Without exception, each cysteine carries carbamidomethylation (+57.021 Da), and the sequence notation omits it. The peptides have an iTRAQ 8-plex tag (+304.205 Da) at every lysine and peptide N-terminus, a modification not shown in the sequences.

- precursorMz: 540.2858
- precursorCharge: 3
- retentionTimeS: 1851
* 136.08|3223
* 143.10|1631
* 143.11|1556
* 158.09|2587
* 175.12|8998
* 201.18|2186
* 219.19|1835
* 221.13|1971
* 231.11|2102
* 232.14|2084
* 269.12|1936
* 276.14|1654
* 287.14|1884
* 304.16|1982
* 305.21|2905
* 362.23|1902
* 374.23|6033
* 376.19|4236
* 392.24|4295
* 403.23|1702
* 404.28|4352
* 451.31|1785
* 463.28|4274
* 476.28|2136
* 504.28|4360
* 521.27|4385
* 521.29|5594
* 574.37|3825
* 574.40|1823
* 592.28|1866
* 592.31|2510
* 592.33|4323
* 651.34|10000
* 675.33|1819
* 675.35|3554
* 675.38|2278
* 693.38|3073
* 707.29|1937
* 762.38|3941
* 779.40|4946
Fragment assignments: 158.09 -> y1-NH3, 175.12 -> y1, 276.14 -> int(FQ), 287.14 -> y2-NH3, 304.16 -> y2, 305.21 -> cleaved tag, 392.24 -> b1, 403.23 -> y3, 504.28 -> y4, 521.29 -> b2, 592.33 -> b3, 651.34 -> y5, 675.35 -> b4-H2O, 693.38 -> b4, 762.38 -> y6-NH3, 779.40 -> y6
Rank 1: SEATFQFTVER
Confidence: 90%
Modifications: only the fixed ones
Elemental formula: C65[13C]7H111N18[15N]O23
Precursor mass error: +3.1 ppm
Intensity explained: 51%
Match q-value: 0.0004
Protein: Ubiquitin carboxyl-terminal hydrolase 7 (USP7, A0ABI7WNU8)
Location: 72-82
Species: Felis catus
Order taken from the database: none

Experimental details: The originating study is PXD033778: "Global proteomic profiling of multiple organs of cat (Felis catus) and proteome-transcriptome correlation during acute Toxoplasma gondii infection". The analysed material came from Felis catus. Experimental condition: time: 7 days post-infection. Protease: trypsin. Spectra from TripleTOF 5600.